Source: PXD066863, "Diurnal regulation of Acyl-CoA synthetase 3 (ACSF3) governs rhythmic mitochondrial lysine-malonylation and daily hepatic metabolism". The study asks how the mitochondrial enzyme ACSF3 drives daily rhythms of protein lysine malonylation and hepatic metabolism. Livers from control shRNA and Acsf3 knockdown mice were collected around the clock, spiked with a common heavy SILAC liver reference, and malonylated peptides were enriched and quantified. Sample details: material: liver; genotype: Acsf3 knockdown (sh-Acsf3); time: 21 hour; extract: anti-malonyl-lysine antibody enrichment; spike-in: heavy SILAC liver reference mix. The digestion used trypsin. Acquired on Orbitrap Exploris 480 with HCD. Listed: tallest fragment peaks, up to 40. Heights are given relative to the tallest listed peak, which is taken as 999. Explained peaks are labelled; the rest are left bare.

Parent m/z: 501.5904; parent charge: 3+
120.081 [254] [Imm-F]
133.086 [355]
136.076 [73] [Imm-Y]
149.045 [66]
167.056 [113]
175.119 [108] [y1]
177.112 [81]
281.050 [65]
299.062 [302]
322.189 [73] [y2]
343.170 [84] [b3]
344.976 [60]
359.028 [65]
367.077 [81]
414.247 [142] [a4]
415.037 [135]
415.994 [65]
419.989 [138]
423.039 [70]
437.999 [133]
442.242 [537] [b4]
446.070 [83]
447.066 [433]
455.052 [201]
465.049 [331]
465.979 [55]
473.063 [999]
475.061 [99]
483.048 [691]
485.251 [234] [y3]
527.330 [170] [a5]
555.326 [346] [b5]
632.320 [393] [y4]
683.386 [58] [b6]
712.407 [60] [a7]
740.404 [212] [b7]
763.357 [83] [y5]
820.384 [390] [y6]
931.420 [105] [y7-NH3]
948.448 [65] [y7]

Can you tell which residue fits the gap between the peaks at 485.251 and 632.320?
A difference of 147.069 is observed; it matches phenylalanine (F), residue mass 147.068.

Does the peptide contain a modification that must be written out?
No modifications to list.

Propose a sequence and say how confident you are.
RDAVLQGMFYFR
Match confidence: 0.99

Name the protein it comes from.
Glutamate--cysteine ligase catalytic subunit (Gclc, P97494), residues 476 to 487.

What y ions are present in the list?
y1, y2, y3, y4, y5, y6 and y7.

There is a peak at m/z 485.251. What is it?
m/z 485.251 corresponds to y3, i.e. the last 3 residues (YFR), charge 1+.